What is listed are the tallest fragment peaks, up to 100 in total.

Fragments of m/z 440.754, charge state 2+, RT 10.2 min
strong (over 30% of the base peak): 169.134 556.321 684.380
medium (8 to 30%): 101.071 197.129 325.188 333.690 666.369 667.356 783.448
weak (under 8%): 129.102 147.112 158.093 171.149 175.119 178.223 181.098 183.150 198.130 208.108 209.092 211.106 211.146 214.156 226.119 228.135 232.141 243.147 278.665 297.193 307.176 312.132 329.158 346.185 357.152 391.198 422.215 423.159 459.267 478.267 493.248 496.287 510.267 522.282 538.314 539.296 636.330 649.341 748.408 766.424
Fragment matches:
175.119	y1 +R
232.141	y2 +G
346.185	y3 +N
459.267	y4 +L
556.321	y5 +P
278.665	y5^2
684.380	y6 +Q
783.448	y7 +V
197.129	b2 +PV
325.188	b3 +Q
158.093	y1-NH3
329.158	y3-NH3
539.296	y5-NH3
667.356	y6-NH3
766.424	y7-NH3
307.176	b3-H2O
169.134	a2
297.193	a3
183.150	int(PL-CO)
211.146	int(PL)
226.119	int(QP)
228.135	int(VQ)
101.071	Q immonium
198.130	b2 13C
Proposed peptide: PVQPLNGR
Certainty: 99%
Alternative assignments: nothing close
Modifications: none; Formula: C38H65N13O11; Intensity explained: 83%; Bond coverage: 7 of 7; Observed mass: 879.493 Da

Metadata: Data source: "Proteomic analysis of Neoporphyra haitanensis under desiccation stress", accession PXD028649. The sample was obtained from Pyropia haitanensis. Conditions of this sample: material: thalli; treatment: desiccation to 5% relative water content. Proteins were subjected to digestion with trypsin. Instrument: Orbitrap Fusion Lumos (fragmentation by HCD).